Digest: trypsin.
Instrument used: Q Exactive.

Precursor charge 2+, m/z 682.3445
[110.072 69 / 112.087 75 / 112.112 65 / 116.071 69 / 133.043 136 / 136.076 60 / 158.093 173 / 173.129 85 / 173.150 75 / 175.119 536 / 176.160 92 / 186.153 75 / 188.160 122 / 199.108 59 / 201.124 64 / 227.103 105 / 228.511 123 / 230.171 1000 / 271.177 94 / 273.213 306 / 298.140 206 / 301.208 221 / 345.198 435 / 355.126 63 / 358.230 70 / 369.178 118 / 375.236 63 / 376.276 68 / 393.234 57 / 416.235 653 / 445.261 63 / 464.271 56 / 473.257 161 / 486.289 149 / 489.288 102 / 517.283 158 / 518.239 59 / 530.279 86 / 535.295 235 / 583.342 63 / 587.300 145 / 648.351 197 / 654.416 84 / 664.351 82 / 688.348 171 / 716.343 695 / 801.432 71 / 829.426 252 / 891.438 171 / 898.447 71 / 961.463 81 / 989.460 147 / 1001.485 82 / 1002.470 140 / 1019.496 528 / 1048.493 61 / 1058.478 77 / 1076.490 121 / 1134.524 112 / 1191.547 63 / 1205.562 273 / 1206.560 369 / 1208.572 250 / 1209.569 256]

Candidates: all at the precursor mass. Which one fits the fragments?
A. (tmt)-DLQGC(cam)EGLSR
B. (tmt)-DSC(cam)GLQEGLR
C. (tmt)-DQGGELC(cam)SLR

Answer: C

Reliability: 0.99
Labelled peaks: 175.119: y1, 375.236: y3, 648.351: y5, 891.438: y8, 1019.496: y9, 345.198: b1, 473.257: b2, 530.279: b3, 587.300: b4, 716.343: b5, 829.426: b6, 989.460: b7, 1076.490: b8, 158.093: y1-NH3, 271.177: y2-NH3, 518.239: y4-NH3, 1001.485: y9-H2O, 1002.470: y9-NH3, 1058.478: b8-H2O, 445.261: a2, 688.348: a5, 801.432: a6, 961.463: a7, 1048.493: a8, 112.087: immonium R-NH3, 133.043: immonium C(cam), 230.171: whole tag